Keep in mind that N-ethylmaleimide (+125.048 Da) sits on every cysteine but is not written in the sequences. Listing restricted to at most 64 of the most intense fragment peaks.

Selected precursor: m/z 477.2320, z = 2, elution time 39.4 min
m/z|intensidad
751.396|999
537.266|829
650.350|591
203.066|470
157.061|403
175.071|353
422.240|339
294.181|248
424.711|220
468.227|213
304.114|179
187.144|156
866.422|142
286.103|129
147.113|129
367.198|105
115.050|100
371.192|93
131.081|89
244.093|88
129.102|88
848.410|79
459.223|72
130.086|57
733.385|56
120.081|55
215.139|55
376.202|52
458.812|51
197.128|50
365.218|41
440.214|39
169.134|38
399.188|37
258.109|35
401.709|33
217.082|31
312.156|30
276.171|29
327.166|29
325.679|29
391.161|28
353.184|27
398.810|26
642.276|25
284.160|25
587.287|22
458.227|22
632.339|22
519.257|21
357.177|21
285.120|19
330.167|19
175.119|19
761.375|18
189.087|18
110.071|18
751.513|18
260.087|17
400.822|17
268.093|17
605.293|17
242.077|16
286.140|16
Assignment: SDTLDGAFK
Match probability: 99%
Close rivals: n/a
Modifications: none | Elemental formula: C41H64N10O16 | Precursor error: -0.8 ppm | Matched intensity: 82% | Bonds covered: 8 of 8 | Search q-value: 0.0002 | Precursor neutral mass: 952.449 Da | Order taken from the database: none
Fragment ions:
y1	147.113
y2	294.181
y3	365.218
y4	422.240
y5	537.266
y6	650.350
y6^2+	325.679
y7	751.396
y7^2+	376.202
y8	866.422
b2	203.066
b3	304.114
y1-H2O	129.102
y1-NH3	130.086
y2-H2O	276.171
y5-H2O	519.257
y6-H2O	632.339
y7-H2O	733.385
y7-H2O^2+	367.198
y8-H2O	848.410
y8-H2O^2+	424.711
b3-H2O	286.103
b4-H2O	399.188
b7-H2O	642.276
a2	175.071
p-H2O^2+	468.227
int. TL-CO	187.144
int. DT-CO	189.087
int. TL-H2O	197.128
int. TL	215.139
int. DT	217.082
int. DGA	244.093
int. LDG	286.140
int. DTL-H2O	312.156
int. DTL	330.167
int. LDGA	357.177
int. DGAF	391.161
Imm-F	120.081

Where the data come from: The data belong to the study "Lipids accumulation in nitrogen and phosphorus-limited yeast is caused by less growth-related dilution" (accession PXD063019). Species in the dataset: Yarrowia lipolytica and Rhodotorula toruloides. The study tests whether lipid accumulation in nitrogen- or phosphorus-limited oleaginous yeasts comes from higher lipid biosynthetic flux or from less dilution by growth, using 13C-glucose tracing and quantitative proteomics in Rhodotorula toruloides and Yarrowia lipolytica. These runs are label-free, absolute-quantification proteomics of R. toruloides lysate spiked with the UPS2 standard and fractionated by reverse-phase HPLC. Recorded for this sample: strain: IFO0880; material: cells; method: label-free data-dependent acquisition, Orbitrap Fusion Lumos. Enzyme used for proteolysis: trypsin. The fragmentation method was HCD.